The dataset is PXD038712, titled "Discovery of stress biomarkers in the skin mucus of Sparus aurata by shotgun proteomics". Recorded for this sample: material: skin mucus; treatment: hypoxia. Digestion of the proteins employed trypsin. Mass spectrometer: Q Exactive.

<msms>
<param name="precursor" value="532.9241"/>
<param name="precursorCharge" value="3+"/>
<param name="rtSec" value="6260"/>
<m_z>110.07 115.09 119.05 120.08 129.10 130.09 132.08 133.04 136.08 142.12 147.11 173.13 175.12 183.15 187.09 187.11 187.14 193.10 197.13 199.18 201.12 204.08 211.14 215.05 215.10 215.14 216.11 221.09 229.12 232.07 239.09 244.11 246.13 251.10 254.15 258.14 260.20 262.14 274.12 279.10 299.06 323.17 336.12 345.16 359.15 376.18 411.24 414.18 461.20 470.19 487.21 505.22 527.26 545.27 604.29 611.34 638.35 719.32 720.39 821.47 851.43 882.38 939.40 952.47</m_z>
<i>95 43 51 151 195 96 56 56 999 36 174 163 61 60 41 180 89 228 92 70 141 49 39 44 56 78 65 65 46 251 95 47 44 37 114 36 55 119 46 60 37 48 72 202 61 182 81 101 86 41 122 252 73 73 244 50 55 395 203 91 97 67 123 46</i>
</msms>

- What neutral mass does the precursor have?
  M = (m/z − 1.00728) × 3 = 1595.750 Da.

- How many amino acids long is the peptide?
  The peptide is 14 residues long.

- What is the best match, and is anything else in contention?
  AC[Carbamidomethyl]LISLGYDVENDK
Confidence: near certain, 99%

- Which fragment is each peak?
  129.10: y1-H2O
130.09: y1-NH3
133.04: immonium C(cam)
136.08: immonium Y
147.11: y1
173.13: int. IS-CO
187.11: int. DV-CO
193.10: int. GY-CO
201.12: int. IS
204.08: a2
215.10: int. DV
221.09: int. GY
229.12: int. VE
232.07: b2
244.11: y4-H2O(2+)
246.13: int. C[Carbamidomethyl]L-CO
251.10: int. YD-CO
258.14: int. SLG
262.14: y2
274.12: int. C[Carbamidomethyl]L
279.10: int. YD
336.12: int. GYD
345.16: b3
359.15: y3-NH3
376.18: y3
461.20: y8-H2O(2+)
487.21: y4-H2O
505.22: y4
527.26: b5-H2O
545.27: b5
604.29: y5
719.32: y6
882.38: y7
939.40: y8

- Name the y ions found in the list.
  y1, y2, y3, y4, y5, y6, y7 and y8.